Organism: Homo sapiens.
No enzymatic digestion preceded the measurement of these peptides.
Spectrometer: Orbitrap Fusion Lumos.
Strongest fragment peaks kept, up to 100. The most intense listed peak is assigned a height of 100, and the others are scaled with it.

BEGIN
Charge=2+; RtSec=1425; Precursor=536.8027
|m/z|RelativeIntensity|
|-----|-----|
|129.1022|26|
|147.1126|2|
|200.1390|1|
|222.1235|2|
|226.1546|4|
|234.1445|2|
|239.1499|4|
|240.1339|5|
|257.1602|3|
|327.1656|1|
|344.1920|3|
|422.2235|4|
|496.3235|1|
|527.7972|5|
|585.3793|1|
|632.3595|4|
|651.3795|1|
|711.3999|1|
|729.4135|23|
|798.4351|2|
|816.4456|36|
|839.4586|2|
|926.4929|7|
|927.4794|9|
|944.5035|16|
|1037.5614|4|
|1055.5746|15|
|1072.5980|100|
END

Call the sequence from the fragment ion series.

Precursor m/z 536.8027 at 2+ works out to 1071.591 Da neutral mass.

y-ion ladder, read starting at the C-terminus, from H2O plus a proton (19.018):
y1 147.1126: +128.0948 = K
y2 234.1445: +87.0319 = S
y4 422.2235: +188.0790 = a gap (could be G + M, or S + T, in either order)
y6 632.3595: +210.1360 = a gap (could be L/I + P, in either order)
y7 729.4135: +97.0540 = P
y8 816.4456: +87.0321 = S
y9 944.5035: +128.0579 = Q
From the last y ion to the whole peptide (MH+): 128.09 = K

b series from the N-terminal end, starting value H+ (1.007):
b2 257.1602: +256.1529 = a gap (could be K + Q, in either order)
b3 344.1920: +87.0318 = S
b? 651.3795: +307.1875 = a stretch of undetermined residues
b? 839.4586: +188.0791 = a gap (could be G + M, or S + T, in either order)
b? 926.4929: +87.0343 = S
Remaining mass between the last b ion and MH+ - H2O: 128.09 = K

These steps get as far as KQSP(210.1360 Da)(188.0791 Da)SK, leaving the gaps open.

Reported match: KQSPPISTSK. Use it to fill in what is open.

PI accounts for the 210.1360 gap (calc. 210.137).
ST accounts for the 188.0791 gap (calc. 188.080).
Total: 1071.592 Da calculated, 1071.591 Da from the precursor.

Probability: 99%
Interpreted peaks:
m/z 129.1022: y1-H2O
m/z 147.1126: y1
m/z 234.1445: y2
m/z 239.1499: b2-H2O
m/z 240.1339: b2-NH3
m/z 257.1602: b2
m/z 327.1656: b3-NH3
m/z 344.1920: b3
m/z 422.2235: y4
m/z 527.7972: p-H2O++
m/z 632.3595: y6
m/z 651.3795: b6
m/z 711.3999: y7-H2O
m/z 729.4135: y7
m/z 798.4351: y8-H2O
m/z 816.4456: y8
m/z 839.4586: b8
m/z 926.4929: b9
m/z 927.4794: y9-NH3
m/z 944.5035: y9
m/z 1072.5980: p